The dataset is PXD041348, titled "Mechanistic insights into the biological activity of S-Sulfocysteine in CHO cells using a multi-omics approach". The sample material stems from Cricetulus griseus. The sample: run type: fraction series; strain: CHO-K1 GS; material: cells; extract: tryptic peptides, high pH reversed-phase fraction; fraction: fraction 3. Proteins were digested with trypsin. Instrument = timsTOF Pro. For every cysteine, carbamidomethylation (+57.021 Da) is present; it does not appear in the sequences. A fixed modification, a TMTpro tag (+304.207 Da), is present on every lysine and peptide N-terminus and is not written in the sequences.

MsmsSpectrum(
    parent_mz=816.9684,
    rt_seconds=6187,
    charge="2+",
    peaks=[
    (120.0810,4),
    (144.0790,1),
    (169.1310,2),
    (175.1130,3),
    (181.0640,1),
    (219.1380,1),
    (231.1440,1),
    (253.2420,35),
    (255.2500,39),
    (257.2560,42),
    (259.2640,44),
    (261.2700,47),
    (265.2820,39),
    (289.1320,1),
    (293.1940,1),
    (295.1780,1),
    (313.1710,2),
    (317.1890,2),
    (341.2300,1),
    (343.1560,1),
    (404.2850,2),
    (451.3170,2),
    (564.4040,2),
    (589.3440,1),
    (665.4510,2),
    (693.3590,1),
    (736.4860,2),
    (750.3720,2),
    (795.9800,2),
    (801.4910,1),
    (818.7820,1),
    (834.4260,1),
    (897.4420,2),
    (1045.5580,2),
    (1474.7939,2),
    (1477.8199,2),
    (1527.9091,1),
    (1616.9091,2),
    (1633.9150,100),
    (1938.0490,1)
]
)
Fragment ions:
y1: 451.3170
y2: 564.4040
y3: 665.4510
y4: 736.4860
b1: 404.2850
b3: 693.3590
b4: 750.3720
b5: 897.4420
immonium F: 120.0810
Leading candidate: VECGFATIK - 90%
Modified residues: only the fixed ones
Error: +1.2 ppm
Matched intensity: 4%
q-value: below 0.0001
Protein match: alpha-1,2-Mannosidase (LOC100753801, A0A3L7HDR0)
Residues: 406-414
Protein's organism: Cricetulus griseus
Order not fixed by the main ion series: E2-C3